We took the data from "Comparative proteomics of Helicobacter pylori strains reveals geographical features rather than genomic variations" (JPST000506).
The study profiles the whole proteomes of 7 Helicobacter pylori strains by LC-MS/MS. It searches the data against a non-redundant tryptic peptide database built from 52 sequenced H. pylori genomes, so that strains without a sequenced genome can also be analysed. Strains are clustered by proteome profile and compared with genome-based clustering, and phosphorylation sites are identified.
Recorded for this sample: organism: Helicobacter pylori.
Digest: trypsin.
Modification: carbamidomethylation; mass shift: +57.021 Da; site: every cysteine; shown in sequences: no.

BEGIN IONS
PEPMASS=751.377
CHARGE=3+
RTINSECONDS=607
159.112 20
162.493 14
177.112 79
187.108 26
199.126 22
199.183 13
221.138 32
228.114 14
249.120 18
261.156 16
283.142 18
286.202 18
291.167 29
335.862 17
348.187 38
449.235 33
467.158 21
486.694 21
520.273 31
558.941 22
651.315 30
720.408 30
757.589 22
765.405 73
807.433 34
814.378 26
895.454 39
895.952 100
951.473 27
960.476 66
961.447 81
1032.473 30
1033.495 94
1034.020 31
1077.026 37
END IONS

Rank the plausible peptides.
VSFENFINRLAFYMATGSGK
Probability: 99%

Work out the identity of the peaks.
a2: 159.112
b2: 187.108
y3: 291.167
y4: 348.187
y5: 449.235
y6: 520.273
y7: 651.315
y8: 814.378
y16++: 895.454
b8: 951.473
y9: 961.447
y10: 1032.473
y18++: 1033.495
y19++: 1077.026

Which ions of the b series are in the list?
b2 and b8.

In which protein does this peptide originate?
Restriction endonuclease subunit R (BIZ48_04290, A0A1Q9J909, Helicobacter pylori), residues 111 to 130 (not unique: other genes encoding it, 17).

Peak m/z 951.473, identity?
m/z 951.473 corresponds to b8, i.e. the first 8 residues (VSFENFIN), charge 1+.

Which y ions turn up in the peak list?
y3, y4, y5, y6, y7, y8, y9, y10, y16, y18 and y19.